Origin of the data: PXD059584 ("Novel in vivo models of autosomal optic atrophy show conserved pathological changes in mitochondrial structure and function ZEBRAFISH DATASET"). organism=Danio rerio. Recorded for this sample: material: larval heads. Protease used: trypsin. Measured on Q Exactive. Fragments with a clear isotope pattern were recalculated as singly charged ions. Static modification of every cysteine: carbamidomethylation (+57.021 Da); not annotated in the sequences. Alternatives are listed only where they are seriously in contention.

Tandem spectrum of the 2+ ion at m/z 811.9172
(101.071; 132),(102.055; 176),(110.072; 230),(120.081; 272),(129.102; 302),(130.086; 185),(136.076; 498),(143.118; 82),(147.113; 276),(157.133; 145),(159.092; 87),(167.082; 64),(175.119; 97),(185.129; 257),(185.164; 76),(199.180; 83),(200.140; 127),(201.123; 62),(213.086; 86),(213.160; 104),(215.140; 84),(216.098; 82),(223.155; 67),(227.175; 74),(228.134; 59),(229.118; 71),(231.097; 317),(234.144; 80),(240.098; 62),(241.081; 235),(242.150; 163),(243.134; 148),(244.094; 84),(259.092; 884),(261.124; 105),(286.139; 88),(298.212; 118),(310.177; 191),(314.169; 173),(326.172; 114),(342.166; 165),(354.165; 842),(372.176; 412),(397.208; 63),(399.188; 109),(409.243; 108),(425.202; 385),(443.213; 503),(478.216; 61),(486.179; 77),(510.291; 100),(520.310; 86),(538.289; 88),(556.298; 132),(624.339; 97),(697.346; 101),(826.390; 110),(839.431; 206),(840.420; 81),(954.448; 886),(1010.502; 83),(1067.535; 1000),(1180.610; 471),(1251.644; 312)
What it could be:
- EELALLDSQNTVYK	very strong, 99%
PTMs: none
Calculated mass: 1621.8199 Da
Share of listed intensity explained: 77%
Bond coverage: 11 of 13
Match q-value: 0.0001
Protein: Prefoldin subunit 6 (pfdn6, Q7SX94)
Residues: 45-58
Taxon: Danio rerio
Observed mass: 1621.820 Da
Assigned peaks: 147.11 [y1], 310.18 [y2], 409.24 [y3], 510.29 [y4], 624.34 [y5], 839.43 [y7], 954.45 [y8], 1067.54 [y9], 1180.61 [y10], 1251.64 [y11], 259.09 [b2], 372.18 [b3], 443.21 [b4], 556.30 [b5], 129.10 [y1-H2O], 130.09 [y1-NH3], 241.08 [b2-H2O], 354.17 [b3-H2O], 425.20 [b4-H2O], 538.29 [b5-H2O], 102.06 [a1], 231.10 [a2], 157.13 [LA-CO internal], 185.13 [LA internal], 199.18 [LL-CO internal], 201.12 [TV internal], 215.14 [EL-CO internal], 216.10 [SQ internal], 227.18 [LL internal], 229.12 [LD internal], 243.13 [EL internal], 298.21 [LAL internal], 314.17 [ELA internal], 101.07 [imm(Q)], 136.08 [imm(Y)]